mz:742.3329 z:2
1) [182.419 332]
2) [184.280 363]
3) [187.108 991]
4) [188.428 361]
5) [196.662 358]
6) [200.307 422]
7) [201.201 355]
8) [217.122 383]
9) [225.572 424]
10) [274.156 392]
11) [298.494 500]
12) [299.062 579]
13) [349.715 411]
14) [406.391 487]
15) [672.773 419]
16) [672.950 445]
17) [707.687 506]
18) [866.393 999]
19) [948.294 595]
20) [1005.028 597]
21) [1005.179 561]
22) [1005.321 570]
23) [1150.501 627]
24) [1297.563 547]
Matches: {"SVETSNGGVEETM(ox)K": "uncertain"}
Precursor neutral mass: 1482.651 Da
Marked peaks: y8 866.393, y12 1297.563, b2 187.108, y11-18 1150.501

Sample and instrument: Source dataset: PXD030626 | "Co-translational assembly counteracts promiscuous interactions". The sample comes from Saccharomyces cerevisiae. The study asks whether structural motifs in yeast nucleoporins drive co-translational assembly of nuclear pore subcomplexes. Quantitative mass spectrometry of StrepII-tagged Nsp1 pull-downs compared complex composition between Nup57 wild-type and Nup57 mutant strains (alpha-beta domain deletion and CCS1 chimeras with Nup82). Proteins were subjected to digestion with trypsin. Source instrument: Orbitrap Fusion Lumos. Charge deconvolution was applied to those fragments whose charge was readable.